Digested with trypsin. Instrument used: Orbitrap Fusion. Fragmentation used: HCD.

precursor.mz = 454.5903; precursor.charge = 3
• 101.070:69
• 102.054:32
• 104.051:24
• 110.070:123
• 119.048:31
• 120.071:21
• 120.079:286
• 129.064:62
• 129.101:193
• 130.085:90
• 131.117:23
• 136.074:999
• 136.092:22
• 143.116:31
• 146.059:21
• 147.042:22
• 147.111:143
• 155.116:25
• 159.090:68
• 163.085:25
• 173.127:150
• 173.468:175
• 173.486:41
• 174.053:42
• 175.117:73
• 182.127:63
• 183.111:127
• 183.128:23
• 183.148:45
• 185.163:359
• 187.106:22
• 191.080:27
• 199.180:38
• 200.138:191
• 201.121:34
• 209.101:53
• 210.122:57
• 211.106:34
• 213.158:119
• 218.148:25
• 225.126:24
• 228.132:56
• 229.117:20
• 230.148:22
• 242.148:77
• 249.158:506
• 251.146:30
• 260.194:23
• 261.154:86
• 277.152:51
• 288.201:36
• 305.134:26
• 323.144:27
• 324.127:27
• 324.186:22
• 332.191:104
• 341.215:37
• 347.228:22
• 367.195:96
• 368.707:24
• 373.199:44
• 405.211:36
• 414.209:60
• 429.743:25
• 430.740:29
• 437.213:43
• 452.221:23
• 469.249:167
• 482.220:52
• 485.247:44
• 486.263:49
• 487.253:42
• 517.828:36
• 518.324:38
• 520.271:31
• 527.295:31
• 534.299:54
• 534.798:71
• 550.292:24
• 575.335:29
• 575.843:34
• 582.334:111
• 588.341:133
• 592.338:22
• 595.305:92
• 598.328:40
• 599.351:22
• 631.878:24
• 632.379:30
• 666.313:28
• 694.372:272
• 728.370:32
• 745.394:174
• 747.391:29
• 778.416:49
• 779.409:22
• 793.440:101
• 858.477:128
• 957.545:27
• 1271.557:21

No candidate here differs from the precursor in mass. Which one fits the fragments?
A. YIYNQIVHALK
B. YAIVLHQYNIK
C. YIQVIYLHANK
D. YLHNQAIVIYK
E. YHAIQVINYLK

C, that is, YIQVIYLHANK.

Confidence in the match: 99%
Matched peaks: y1 +K 147.111; y2 +N 261.154; y3 +A 332.191; y4 +H 469.249; y5 +L 582.334; y6 +Y 745.394; y6++ 373.199; y7 +I 858.477; y7++ 429.743; y8 +V 957.545; b2 +YI 277.152; b3 +Q 405.211; y1-H2O 129.101; y1-NH3 130.085; y4-NH3 452.221; y6-NH3 728.370; b4-H2O 486.263; b4-NH3 487.253; b5-H2O 599.351; a2 249.158; int. HAN 323.144; int. IQV 341.215; int. YLH 414.209; int. YLHA 485.247; int. IYLH 527.295; Imm-Q 101.070; Imm-H 110.070; Imm-Y 136.074